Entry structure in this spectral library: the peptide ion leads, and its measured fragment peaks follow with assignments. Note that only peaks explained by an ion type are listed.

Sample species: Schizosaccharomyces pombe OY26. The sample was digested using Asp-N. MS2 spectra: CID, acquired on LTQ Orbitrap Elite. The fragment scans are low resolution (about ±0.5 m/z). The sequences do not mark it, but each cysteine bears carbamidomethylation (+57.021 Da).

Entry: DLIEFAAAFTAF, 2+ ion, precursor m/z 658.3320
(760.4,100) b7
(831.4,94) b8
(689.4,71) b6
(556.3,68) y5
(627.3,68) y6
(485.3,65) y4
(978.5,62) b9
(698.4,54) y7
(618.3,42) b5
(845.5,33) y8
(974.5,24) y9
(342.4,22) b3
(1079.5,20) b10
(338.1,19) y3
(471.5,19) b4
(538.3,15) y5-H2O
(229.2,15) b2
(237.1,12) y2
(956.5,11) y9-H2O
(761.3,11) b7 13C
(732.5,11) a7
(832.5,10) b8 13C
(1061.6,9) b10-H2O
(742.4,7) b7-H2O
(979.5,6) b9 13C
(813.5,5) b8-H2O
(201.2,5) a2
(590.5,5) a5
Est. probability: 99%

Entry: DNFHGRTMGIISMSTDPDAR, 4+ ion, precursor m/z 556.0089
(665.8,100) b12(2+)
(656.5,75) b12-H2O(2+)
(458.3,59) y4
(246.1,42) y2
(730.9,30) b13(2+)
(774.5,25) b14(2+)
(573.3,24) y5
(565.6,24) b10(2+)
(588.8,23) b16(3+)
(621.8,22) b11(2+)
(765.5,18) b14-H2O(2+)
(882.6,18) b16(2+)
(459.2,15) y4 13C
(229.7,13) y4(2+)
(961.5,7) y9-H2O
(825.9,6) y15(2+)
(613.0,6) b11-H2O(2+)
Est. probability: 99%

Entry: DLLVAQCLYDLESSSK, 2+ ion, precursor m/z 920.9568
(1400.6,100) y12
(1401.6,89) y12 13C
(1201.5,77) y10
(765.3,65) y7
(1202.7,51) y10 13C
(1041.5,41) y9
(1329.5,40) y11
(1076.4,34) b9
(342.2,33) b3
(928.4,32) y8
(1499.7,28) y13
(537.2,26) y5
(766.3,22) y7 13C
(1433.6,22) b12
(929.4,19) y8 13C
(441.2,19) b4
(1500.7,18) y13 13C
(1304.6,18) b11
(650.4,18) y6
(1042.5,15) y9 13C
(512.3,15) b5
(1077.5,14) b9 13C
(1312.5,14) y11-NH3
(1191.4,13) b10
(1313.6,13) y11-NH3 13C
Est. probability: 99%

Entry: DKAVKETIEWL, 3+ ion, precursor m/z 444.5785
(601.0,100) b10(2+)
(507.8,23) b9(2+)
(414.3,22) b4
(400.9,15) b10(3+) or y10-NH3(3+)
(591.8,13) b10-H2O(2+)
(544.8,11) y9(2+)
(318.2,10) y2
(415.1,4) b4 13C
(298.2,3) b3-NH3
Est. probability: 98%

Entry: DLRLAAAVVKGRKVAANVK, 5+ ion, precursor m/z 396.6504
(471.2,100) y14(3+)
(447.6,38) y13(3+)
(494.9,27) y15(3+)
(423.8,18) y12(3+)
(532.6,9) y16(3+)
(201.1,8) a2
(536.3,8) y10(2+)
(498.4,3) b4
(569.3,3) b5
(229.0,2) b2
Est. probability: 95%